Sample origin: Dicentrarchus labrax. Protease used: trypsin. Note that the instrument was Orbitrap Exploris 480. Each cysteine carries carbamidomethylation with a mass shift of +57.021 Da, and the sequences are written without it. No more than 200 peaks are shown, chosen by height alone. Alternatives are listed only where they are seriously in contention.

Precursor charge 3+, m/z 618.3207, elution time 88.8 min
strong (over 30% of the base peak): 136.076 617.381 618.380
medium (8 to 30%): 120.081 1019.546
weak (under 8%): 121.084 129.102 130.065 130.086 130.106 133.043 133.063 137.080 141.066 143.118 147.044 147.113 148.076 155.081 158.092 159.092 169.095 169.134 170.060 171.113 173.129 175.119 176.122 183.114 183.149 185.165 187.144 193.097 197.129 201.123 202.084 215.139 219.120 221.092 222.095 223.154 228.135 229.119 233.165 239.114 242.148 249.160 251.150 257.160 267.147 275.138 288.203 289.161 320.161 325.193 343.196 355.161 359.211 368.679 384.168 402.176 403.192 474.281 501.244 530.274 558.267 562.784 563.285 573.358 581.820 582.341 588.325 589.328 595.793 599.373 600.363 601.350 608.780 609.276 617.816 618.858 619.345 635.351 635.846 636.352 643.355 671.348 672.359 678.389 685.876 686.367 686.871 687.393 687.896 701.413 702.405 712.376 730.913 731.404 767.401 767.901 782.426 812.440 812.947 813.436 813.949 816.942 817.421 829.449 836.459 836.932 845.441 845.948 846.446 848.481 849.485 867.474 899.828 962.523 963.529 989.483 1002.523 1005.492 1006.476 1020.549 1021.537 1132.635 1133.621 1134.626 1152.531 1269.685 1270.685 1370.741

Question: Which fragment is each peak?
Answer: 136.076 -> imm(Y); 1019.546 -> y8; 120.081 -> imm(F); 175.119 -> y1; 1020.549 -> y8 13C; 1132.635 -> y9; 588.325 -> y4; 221.092 -> b2; 845.441 -> y14(2+); 137.080 -> imm(Y) 13C; 589.328 -> y4 13C; 701.413 -> y5; 635.351 -> y10(2+); 193.097 -> a2; 767.901 -> y12(2+) 13C; 474.281 -> y3; 767.401 -> y12(2+); 159.092 -> imm(W); 962.523 -> y7; 402.176 -> int YTH; 845.948 -> y14(2+) 13C; 1269.685 -> y10; 239.114 -> int TH; 288.203 -> y2; 501.244 -> int VYTH; 685.876 -> y11(2+); 848.481 -> y6; 251.150 -> int HL; 1002.523 -> y8-NH3; 320.161 -> b3; 1270.685 -> y10 13C; 176.122 -> y1 13C; 222.095 -> b2 13C; 846.446 -> y14(2+) 13C2; 1370.741 -> y11; 121.084 -> imm(F) 13C; 849.485 -> y6 13C; 223.154 -> int HL-CO; 836.932 -> y14-NH3(2+); 816.942 -> y13(2+); 143.118 -> int LG-CO; 1005.492 -> b9; 1152.531 -> b10; 171.113 -> int LG; 228.135 -> int LN; 963.529 -> y7 13C; 836.459 -> y14-H2O(2+); 384.168 -> int YTH-H2O; 158.092 -> y1-NH3

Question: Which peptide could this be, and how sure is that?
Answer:
  YGVYTHLGNFLNWIR, probability 0.99

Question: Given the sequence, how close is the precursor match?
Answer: Theoretical m/z 618.3213; mass error -1.0 ppm.

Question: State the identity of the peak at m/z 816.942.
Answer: mz=816.942; ion=y13(2+); description=the last 13 residues (VYTHLGNFLNWIR), charge 2+

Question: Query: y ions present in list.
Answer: y1, y2, y3, y4, y5, y6, y7, y8, y9, y10, y11, y12, y13 and y14.